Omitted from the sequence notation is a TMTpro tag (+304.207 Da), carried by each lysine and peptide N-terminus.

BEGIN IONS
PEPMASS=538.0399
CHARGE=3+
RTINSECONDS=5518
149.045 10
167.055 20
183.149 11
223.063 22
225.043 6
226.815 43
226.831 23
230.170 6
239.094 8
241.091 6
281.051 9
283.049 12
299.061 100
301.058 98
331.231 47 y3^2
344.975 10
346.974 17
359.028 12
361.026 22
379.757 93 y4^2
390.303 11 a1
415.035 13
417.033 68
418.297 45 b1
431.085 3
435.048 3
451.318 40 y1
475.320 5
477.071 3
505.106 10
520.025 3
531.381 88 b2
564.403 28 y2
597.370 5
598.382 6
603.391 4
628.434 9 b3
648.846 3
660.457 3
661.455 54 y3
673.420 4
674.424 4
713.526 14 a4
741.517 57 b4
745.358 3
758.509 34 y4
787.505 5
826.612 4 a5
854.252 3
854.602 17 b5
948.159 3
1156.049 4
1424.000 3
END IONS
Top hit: LLPILPPLK
Estimated confidence: 99%
Molecular formula: C67[13C]14H140N12[15N]4O16
Mass error: -0.3 ppm
Share of listed intensity explained: 48%
Backbone bonds with an ion: 8 of 8
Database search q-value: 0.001
Observed mass: 1611.098 Da
Residues whose order the peaks leave open: none

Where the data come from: The digest was prepared with trypsin. Spectra were acquired on Orbitrap Fusion Lumos.